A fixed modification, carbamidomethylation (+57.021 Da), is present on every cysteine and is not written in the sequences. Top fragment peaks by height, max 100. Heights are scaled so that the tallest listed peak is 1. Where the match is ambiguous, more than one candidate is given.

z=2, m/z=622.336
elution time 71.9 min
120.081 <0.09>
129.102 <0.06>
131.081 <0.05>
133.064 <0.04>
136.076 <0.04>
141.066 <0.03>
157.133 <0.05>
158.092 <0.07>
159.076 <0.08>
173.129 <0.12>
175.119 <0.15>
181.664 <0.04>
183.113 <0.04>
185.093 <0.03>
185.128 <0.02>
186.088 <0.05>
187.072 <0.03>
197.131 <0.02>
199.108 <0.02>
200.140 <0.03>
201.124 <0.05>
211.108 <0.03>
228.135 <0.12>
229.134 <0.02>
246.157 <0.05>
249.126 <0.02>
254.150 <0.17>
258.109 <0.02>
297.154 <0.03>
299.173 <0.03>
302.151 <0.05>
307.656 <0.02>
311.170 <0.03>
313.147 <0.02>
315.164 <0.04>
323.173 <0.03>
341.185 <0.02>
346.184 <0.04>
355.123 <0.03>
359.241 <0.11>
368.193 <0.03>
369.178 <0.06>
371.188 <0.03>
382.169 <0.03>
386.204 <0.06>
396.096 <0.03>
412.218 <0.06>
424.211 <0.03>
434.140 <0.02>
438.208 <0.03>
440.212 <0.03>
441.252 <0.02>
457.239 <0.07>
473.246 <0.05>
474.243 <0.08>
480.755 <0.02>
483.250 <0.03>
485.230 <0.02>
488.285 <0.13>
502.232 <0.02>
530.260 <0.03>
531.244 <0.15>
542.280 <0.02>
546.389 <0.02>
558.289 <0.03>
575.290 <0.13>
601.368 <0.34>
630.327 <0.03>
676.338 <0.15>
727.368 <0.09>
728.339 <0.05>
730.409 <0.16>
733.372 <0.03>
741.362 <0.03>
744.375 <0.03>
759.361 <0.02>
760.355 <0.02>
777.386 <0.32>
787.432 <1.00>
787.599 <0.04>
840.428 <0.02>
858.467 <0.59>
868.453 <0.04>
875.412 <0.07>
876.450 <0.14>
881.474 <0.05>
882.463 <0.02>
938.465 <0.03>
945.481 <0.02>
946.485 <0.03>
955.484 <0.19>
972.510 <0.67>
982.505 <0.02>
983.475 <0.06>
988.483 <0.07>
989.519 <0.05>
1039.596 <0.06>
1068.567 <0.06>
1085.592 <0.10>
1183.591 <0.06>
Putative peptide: ASLNAGELELAR
Probability: 0.99
Bond coverage: 10 of 11; Order not shown by the fragments: A1-S2
Annotation: a2 (131.081) | b2-H2O (141.066) | internal LA-CO (157.133) | y1-NH3 (158.092) | b2 (159.076) | internal SL-CO (173.129) | y1 (175.119) | internal SL-H2O (183.113) | internal LA (185.128) | internal NA (186.088) | internal GE (187.072) | internal LN-CO (200.140) | internal SL (201.124) | internal LN (228.135) | y2 (246.157) | b3-H2O (254.150) | internal AGE (258.109) | internal SLN-H2O (297.154) | internal LNA (299.173) | internal SLN (315.164) | y3 (359.241) | b4-H2O (368.193) | b4-NH3 (369.178) | b4 (386.204) | b5-NH3 (440.212) | b5 (457.239) | y4 (488.285) | y5 (601.368) | y6 (730.409) | y7 (787.432) | y8 (858.467) | y9-NH3 (955.484) | y9 (972.510) | y10-NH3 (1068.567) | y10 (1085.592)

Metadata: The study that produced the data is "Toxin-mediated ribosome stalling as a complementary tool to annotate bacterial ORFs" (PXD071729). This sample is of Mycobacterium tuberculosis H37Rv origin. Proteolytic enzyme: trypsin. MS/MS acquired on Orbitrap Eclipse.